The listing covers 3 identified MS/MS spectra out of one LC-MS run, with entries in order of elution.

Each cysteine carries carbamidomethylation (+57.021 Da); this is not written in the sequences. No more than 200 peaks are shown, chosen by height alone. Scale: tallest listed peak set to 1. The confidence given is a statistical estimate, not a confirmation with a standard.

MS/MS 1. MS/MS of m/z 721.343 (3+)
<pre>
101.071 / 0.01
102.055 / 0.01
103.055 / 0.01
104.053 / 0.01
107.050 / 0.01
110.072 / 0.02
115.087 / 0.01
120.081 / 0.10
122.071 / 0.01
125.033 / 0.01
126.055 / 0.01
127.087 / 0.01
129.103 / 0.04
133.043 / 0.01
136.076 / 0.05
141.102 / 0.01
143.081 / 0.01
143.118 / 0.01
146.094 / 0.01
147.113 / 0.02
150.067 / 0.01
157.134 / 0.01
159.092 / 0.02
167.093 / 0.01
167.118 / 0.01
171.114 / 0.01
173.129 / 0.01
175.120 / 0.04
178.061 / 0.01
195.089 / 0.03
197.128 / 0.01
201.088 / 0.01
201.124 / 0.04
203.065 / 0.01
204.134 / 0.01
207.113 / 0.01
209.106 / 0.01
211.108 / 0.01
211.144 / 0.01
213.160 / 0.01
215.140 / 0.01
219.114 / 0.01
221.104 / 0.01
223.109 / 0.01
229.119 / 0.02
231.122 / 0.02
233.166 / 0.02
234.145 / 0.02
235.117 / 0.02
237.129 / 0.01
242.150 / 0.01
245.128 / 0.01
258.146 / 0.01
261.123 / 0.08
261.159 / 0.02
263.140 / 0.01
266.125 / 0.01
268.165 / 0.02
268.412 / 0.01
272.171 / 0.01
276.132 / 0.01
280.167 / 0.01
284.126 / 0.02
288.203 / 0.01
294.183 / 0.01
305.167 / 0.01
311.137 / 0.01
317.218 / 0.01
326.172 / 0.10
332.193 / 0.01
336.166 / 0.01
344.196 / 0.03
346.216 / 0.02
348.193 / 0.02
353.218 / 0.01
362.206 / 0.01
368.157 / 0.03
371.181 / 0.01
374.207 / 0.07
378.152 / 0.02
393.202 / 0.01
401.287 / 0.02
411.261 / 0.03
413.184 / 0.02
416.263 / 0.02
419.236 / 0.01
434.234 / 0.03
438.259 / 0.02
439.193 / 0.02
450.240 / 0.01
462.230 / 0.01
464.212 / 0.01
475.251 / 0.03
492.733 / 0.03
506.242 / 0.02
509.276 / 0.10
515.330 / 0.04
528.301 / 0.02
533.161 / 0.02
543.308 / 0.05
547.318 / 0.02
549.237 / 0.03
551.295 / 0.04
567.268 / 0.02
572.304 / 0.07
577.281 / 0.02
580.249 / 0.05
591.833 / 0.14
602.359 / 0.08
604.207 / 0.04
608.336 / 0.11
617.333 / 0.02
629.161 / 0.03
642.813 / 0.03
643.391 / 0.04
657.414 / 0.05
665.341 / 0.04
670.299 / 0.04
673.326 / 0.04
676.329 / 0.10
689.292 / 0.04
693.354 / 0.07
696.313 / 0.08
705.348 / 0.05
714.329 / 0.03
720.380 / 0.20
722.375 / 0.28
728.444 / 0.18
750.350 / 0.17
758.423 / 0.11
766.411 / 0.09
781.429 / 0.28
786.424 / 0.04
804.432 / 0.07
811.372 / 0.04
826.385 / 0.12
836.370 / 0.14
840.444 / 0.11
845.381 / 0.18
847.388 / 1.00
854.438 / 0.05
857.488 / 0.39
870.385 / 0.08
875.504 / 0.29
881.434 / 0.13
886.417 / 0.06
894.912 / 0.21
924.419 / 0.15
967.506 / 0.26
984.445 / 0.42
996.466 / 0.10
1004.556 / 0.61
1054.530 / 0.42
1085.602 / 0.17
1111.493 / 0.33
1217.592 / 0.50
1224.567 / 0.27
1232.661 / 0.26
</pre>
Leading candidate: [+42.0106]-AFLVEFEDGKHPTQCWR
Confidence: 90%
Other possibilities: nothing close
Interpreted peaks: 101.071 imm Q, 102.055 imm E, 110.072 imm H, 120.081 imm F, 133.043 imm C(cam), 159.092 imm W, 175.120 y1, 261.123 b2, 336.166 internal HPT, 346.216 a3, 374.207 b3, 492.733 y7^2, 642.813 y10^2, 750.350 y5, 836.370 y13-18^2, 845.381 y13^2, 847.388 y6, 894.912 y14^2, 984.445 y7
Probable co-eluting peptide: LPDIFEAQIAGLR, 2+, precursor 721.91. Ions: 211.144 b2, 288.203 y2, 326.172 b3, 416.263 y4, 728.444 y7, 857.488 y8, 1004.556 y9, 1232.661 y11

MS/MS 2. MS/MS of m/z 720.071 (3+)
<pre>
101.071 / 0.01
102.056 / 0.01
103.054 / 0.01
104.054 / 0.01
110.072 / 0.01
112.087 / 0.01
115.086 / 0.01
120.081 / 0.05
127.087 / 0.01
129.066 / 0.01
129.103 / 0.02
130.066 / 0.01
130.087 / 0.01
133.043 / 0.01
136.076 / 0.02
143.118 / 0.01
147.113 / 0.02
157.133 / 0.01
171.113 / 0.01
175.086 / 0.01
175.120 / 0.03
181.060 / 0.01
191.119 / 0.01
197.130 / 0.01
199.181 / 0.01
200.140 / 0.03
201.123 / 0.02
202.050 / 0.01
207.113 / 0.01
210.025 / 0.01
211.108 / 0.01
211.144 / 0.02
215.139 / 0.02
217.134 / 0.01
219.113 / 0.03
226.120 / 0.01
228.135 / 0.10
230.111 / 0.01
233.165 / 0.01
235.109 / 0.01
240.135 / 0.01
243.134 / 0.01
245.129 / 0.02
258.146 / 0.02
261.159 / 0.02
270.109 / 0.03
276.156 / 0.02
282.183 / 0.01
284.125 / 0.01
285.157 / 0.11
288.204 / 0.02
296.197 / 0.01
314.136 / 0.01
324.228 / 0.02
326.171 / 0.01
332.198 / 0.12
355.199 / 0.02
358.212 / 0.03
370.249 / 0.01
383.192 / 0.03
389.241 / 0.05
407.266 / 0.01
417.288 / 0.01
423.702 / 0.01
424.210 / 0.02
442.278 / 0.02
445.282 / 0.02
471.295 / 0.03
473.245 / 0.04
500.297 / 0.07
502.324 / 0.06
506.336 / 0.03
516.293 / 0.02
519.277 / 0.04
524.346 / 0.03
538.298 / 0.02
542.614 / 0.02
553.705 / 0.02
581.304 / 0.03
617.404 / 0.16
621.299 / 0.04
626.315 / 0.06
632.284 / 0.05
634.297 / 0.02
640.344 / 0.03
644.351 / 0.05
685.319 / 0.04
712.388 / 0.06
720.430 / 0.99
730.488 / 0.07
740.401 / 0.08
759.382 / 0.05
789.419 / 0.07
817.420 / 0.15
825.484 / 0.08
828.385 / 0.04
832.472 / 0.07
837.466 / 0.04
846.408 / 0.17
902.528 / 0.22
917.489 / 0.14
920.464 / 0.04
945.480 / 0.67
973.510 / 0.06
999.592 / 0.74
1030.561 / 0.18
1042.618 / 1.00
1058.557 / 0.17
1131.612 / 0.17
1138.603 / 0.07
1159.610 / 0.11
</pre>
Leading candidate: VSDYRPVQITPGDLPFLLK
Confidence: 99%
Other possibilities: nothing close
Interpreted peaks: 101.071 imm Q, 112.087 imm R-17, 120.081 imm F, 129.103 y1-18, 130.087 y1-17, 136.076 imm Y, 147.113 y1, 270.109 internal PGD, 284.125 b3-18, 326.171 internal DLP, 358.212 internal LPF, 383.192 internal PGDL, 471.295 internal LPFL, 473.245 b8^2, 500.297 y9^2, 516.293 internal YRPV, 617.404 y5, 621.299 b5, 730.488 y6, 817.420 b7, 902.528 y8, 917.489 a8, 945.480 b8, 999.592 y9, 1058.557 b9, 1131.612 a10, 1159.610 b10

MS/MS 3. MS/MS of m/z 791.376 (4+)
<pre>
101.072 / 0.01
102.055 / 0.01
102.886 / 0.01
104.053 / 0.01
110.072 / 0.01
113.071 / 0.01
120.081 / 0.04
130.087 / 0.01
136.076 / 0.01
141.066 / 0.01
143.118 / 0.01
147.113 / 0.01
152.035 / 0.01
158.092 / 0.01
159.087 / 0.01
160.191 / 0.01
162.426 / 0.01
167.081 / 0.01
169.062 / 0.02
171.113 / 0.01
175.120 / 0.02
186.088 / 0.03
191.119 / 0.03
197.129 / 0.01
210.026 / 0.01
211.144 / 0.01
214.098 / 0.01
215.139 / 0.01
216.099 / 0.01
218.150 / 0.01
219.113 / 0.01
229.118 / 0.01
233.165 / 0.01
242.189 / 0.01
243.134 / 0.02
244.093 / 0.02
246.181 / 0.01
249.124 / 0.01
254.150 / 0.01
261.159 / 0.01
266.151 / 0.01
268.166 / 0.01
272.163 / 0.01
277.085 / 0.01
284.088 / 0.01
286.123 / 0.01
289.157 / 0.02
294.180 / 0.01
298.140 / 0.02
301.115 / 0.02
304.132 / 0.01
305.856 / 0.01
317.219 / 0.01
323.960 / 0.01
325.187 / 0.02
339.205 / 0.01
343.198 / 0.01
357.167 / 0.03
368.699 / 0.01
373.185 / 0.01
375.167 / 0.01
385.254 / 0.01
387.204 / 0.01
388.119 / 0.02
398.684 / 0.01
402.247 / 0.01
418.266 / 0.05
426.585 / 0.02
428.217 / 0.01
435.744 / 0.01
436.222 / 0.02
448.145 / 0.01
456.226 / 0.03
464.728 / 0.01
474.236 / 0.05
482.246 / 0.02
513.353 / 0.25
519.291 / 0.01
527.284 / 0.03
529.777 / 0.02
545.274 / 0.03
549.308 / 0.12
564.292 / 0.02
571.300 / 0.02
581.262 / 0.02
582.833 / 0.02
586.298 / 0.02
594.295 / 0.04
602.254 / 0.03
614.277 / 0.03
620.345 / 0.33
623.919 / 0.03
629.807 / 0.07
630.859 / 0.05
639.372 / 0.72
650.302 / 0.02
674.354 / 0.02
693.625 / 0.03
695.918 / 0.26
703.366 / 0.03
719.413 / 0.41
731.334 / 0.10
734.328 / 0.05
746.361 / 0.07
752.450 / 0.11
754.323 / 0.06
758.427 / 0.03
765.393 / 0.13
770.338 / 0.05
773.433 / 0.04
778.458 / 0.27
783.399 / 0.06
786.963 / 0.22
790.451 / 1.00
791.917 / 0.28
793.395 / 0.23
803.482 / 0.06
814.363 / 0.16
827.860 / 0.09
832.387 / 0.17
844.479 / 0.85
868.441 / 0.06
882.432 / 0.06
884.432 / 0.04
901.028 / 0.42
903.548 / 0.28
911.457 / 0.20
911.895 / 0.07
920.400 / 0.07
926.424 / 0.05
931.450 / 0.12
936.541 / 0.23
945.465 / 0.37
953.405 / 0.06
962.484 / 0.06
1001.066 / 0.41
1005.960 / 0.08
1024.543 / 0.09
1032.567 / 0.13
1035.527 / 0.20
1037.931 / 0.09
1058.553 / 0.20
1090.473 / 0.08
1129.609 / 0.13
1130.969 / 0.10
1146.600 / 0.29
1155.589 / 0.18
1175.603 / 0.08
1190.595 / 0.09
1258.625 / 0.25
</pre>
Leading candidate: GQDM[+15.9949]ETEAHQNKLEEM[+15.9949]INELAVAMTAVK
Confidence: 90%
Other possibilities: nothing close
Interpreted peaks: 101.072 imm Q, 102.055 imm E, 104.053 imm M, 110.072 imm H, 130.087 y1-17, 147.113 y1, 158.092 a2, 169.062 b2-17, 186.088 b2, 246.181 y2, 266.151 y5-18^2, 284.088 b3-17, 301.115 b3, 317.219 y3, 418.266 y4, 549.308 y5, 620.345 y6, 719.413 y7, 814.363 b14^2

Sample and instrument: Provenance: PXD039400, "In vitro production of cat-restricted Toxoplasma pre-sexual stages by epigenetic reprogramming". Species listed for the study: Homo sapiens and Toxoplasma gondii RH. Conditions of this sample: strain: RH AP2XII-1 mAID / AP2XI-2 mAID; material: infected human foreskin fibroblast cells; genotype: AP2XII-1 and AP2XI-2 conditional double knockdown (auxin-inducible degron); treatment: indole-3-acetic acid (AP2 depletion); time: 48 h; medium: DMEM with 10% fetal bovine serum. The protein sample was treated with trypsin for digestion. For these measurements the instrument was Q Exactive HF.